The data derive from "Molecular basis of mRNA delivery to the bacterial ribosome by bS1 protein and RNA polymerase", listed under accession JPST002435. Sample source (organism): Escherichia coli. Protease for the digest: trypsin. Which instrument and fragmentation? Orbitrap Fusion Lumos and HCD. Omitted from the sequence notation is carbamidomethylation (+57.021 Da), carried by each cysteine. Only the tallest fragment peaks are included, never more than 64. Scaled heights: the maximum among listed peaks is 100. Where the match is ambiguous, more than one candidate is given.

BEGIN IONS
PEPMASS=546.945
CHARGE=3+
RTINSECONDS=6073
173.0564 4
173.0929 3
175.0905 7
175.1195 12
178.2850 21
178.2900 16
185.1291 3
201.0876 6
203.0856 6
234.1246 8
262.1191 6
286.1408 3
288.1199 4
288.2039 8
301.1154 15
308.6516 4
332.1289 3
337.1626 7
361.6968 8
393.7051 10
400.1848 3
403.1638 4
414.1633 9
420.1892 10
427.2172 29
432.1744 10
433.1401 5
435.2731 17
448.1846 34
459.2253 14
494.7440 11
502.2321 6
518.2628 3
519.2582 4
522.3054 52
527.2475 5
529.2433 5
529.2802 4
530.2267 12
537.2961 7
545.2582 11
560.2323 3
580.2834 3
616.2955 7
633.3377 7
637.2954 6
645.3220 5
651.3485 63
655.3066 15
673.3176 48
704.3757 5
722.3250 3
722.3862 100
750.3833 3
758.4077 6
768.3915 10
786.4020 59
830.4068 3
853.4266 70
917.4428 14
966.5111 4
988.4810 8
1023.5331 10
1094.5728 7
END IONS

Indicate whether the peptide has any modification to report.
Reportable modification: yes; deamidation on N1.

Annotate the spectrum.
175.1195  y1
288.2039  y2
435.2731  y3
522.3054  y4
651.3485  y5
722.3862  y6
361.6968  y6²⁺
853.4266  y7
427.2172  y7²⁺
966.5111  y8
1023.5331  y9
1094.5728  y10
173.0564  b2
432.1744  b5
545.2582  b6
616.2955  b7
673.3176  b8
786.4020  b9
917.4428  b10
988.4810  b11
633.3377  y5-H2O
704.3757  y6-H2O
414.1633  b5-H2O
527.2475  b6-H2O
655.3066  b8-H2O
768.3915  b9-H2O
645.3220  a8
758.4077  a9
173.0929  internal TA
175.0905  internal MA-CO
185.1291  internal AI
201.0876  internal AE
203.0856  internal MA
288.1199  internal AES
332.1289  internal MAE

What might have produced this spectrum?
N(deam)GSTAIAGIMAESFLR
Posterior probability: 99%
Not ruled out: nothing close

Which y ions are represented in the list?
y1, y2, y3, y4, y5, y6, y7, y8, y9 and y10.